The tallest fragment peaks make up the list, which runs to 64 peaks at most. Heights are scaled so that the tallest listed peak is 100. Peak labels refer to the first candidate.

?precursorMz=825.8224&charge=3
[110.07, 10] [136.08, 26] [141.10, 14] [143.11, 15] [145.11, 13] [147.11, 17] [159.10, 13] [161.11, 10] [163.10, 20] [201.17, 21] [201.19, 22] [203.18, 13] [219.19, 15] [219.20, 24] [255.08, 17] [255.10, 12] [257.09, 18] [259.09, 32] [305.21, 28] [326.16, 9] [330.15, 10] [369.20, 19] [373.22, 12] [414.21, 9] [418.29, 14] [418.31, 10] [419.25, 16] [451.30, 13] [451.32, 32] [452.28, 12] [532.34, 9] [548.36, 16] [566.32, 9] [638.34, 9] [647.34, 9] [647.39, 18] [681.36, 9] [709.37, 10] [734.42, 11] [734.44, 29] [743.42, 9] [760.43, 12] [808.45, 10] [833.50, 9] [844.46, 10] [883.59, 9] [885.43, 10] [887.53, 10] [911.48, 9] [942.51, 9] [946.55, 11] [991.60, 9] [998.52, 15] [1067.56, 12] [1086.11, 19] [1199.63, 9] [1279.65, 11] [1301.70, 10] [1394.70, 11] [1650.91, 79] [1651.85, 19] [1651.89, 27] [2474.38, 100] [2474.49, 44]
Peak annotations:
- 451.32: y1+
- 418.29: b1+
- 532.34: b2+
- 760.43: b4+
- 946.55: b5+
- 1279.65: b8+
- 647.39: y6-H2O++
- 743.42: b4-NH3+
- 305.21: whole tag
Best hit: (itraq8)-LNDLWAFDVVDK(itraq8)K(itraq8) - strong, 90%
Precursor error: +6.2 ppm
Share of listed intensity explained: 13%
Cleavages seen: 6 of 12
From protein: Nitrile-specifier protein (Ahy_B04g068970, A0A444ZBG5)
Organism: Arachis hypogaea
Residues the ladder does not order: D3-L4, A6-D8, V9-K12

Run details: Sampled organism(s): Arachis hypogaea. Experimental condition: run type: fraction series; material: shell; extract: high-pH reversed-phase peptide fraction; itraq channels: mixed treatment conditions. The digest was prepared with trypsin. Acquisition instrument: TripleTOF 5600.